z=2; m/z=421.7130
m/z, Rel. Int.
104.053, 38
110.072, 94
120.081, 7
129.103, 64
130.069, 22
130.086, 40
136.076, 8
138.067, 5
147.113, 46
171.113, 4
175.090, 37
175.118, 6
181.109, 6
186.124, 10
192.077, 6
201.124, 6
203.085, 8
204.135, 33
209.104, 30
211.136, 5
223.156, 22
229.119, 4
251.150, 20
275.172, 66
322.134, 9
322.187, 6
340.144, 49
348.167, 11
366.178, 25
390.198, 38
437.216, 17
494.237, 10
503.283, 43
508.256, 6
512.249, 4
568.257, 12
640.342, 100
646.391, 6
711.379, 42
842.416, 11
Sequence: MAHIDAGK
Certainty: high, 99%
Theoretical neutral mass: 841.4116 Da; Source protein: Elongation factor G (fusA, P80868); Protein positions: 16-23; Species: Bacillus subtilis; Precursor neutral mass: 841.411 Da; Residues the ladder does not order: none
Annotation: 147.113 is y1, 204.135 is y2, 275.172 is y3, 390.198 is y4, 503.283 is y5, 640.342 is y6, 711.379 is y7, 203.085 is b2, 340.144 is b3, 568.257 is b5, 129.103 is y1-H2O, 130.086 is y1-NH3, 186.124 is y2-H2O, 322.134 is b3-H2O, 175.090 is a2, 842.416 is precursor, 181.109 is internal AH-CO, 201.124 is internal ID-CO, 209.104 is internal AH, 223.156 is internal HI-CO, 229.119 is internal ID, 251.150 is internal HI, 322.187 is internal AHI, 366.178 is internal HID, 437.216 is internal AHID, 104.053 is immonium M, 110.072 is immonium H

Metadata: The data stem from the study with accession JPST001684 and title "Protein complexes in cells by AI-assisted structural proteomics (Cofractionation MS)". The sample was obtained from Bacillus subtilis subsp. subtilis str. 168. Conditions of this sample: strain: 168. enzyme=trypsin. Spectra from Q Exactive.